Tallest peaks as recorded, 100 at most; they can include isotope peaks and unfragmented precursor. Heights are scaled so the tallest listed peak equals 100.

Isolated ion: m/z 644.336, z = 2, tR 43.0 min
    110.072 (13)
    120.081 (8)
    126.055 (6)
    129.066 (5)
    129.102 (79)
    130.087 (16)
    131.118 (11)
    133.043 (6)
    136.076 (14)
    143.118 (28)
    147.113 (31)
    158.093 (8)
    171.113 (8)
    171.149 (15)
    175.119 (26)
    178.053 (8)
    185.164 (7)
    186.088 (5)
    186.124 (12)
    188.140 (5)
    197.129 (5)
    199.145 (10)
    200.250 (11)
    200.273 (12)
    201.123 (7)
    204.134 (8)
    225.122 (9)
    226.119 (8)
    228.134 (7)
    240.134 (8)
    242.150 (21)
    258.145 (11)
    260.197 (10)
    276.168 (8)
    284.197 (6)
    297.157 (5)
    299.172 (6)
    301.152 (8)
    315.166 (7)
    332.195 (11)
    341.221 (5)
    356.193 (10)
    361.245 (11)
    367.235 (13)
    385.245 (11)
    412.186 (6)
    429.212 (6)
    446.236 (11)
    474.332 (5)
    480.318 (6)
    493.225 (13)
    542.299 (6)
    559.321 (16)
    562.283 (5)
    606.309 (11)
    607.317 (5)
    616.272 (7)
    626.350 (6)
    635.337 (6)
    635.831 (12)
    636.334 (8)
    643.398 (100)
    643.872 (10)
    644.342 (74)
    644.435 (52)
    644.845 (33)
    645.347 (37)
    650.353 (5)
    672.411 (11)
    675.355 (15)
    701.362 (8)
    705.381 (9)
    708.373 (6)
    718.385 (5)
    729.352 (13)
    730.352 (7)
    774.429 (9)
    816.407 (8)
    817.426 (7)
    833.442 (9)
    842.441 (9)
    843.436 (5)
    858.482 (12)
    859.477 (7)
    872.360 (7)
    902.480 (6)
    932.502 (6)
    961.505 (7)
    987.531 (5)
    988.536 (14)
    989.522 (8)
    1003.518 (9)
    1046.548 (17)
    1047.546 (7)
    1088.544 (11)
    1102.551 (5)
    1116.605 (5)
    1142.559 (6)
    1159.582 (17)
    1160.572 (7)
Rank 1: KGDEWILNGQK
Estimated confidence: 99%
Other contenders: none
Modifications: none
Theoretical neutral mass: 1286.6619 Da
Share of listed intensity explained: 40%
Order taken from the database: G9-Q10
Labelled peaks: y1 (147.113), y3 (332.195), y4 (446.236), y5 (559.321), y6 (672.411), y7 (858.482), y8 (987.531), y9 (1102.551), y10 (1159.582), b2 (186.124), b3 (301.152), b5 (616.272), b6 (729.352), b7 (842.441), y1-H2O (129.102), y1-NH3 (130.087), y2-NH3 (258.145), y3-NH3 (315.166), y4-NH3 (429.212), y5-NH3 (542.299), y10-NH3 (1142.559), b4-H2O (412.186), b10-H2O++ (562.283), a6 (701.362), precursor-H2O++ (635.337), precursor-NH3++ (635.831), precursor++ (644.342), ILN internal (341.221), precursor-NH3++ 13C (636.334), precursor++ 13C (644.845), precursor++ 13C2 (645.347), b6 13C (730.352)
Likely co-fragmented peptide: LQNVQVISSDGK (2+), giving y2 (204.134), b2 (242.150), b3 (356.193), y5 (493.225), y6 (606.309), y7 (705.381), y8 (833.442), y9 (932.502), y10 (1046.548)

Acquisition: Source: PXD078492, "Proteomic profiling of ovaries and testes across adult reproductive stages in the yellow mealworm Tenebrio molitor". Species sampled: Tenebrio molitor. Sample details: material: ovary; time: 1 days post-eclosion. The peptides come from proteins digested with trypsin. Recorded with HCD fragmentation (instrument: Q Exactive HF).